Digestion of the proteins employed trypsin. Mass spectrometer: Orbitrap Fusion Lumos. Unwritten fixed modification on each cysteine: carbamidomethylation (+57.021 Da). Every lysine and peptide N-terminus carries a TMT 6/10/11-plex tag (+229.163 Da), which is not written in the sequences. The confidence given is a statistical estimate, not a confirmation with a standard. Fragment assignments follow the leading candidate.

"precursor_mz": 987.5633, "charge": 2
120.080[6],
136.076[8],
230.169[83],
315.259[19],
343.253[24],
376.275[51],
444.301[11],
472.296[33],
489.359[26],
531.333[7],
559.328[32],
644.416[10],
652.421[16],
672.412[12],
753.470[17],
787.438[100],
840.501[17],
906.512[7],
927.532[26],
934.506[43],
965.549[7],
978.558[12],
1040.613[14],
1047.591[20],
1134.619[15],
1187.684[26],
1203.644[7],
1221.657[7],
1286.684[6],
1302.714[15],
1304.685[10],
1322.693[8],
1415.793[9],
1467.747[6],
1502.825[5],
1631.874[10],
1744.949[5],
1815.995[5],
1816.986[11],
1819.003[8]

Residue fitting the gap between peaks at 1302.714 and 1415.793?
Gap 113.079: leucine or isoleucine (L/I), residue mass 113.084.

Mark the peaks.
[(376.275, "y1 +K"), (489.359, "y2 +L"), (652.421, "y3 +Y"), (753.470, "y4 +T"), (840.501, "y5 +S"), (927.532, "y6 +S"), (1040.613, "y7 +L"), (1187.684, "y8 +F"), (1302.714, "y9 +D"), (1415.793, "y10 +L"), (1502.825, "y11 +S"), (1631.874, "y12 +E"), (343.253, "b1 +L"), (472.296, "b2 +E"), (559.328, "b3 +S"), (672.412, "b4 +L"), (787.438, "b5 +D"), (934.506, "b6 +F"), (1047.591, "b7 +L"), (1134.619, "b8 +S"), (1221.657, "b9 +S"), (1322.693, "b10 +T"), (1203.644, "b9-H2O"), (1304.685, "b10-H2O"), (1467.747, "b11-H2O"), (315.259, "a1"), (444.301, "a2"), (531.333, "a3"), (644.416, "a4"), (906.512, "a6"), (978.558, "prec-H2O 2+"), (120.080, "imm(F)"), (136.076, "imm(Y)"), (230.169, "cleaved tag")]

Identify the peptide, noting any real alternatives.
LESLDFLSSTYLK (prob. 99%)

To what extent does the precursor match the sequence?
The calculated m/z comes out at 987.5636, for an error of -0.3 ppm.

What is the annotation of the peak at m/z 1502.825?
Assignment for m/z 1502.825: y11, i.e. the last 11 residues (SLDFLSSTYLK), charge 1+.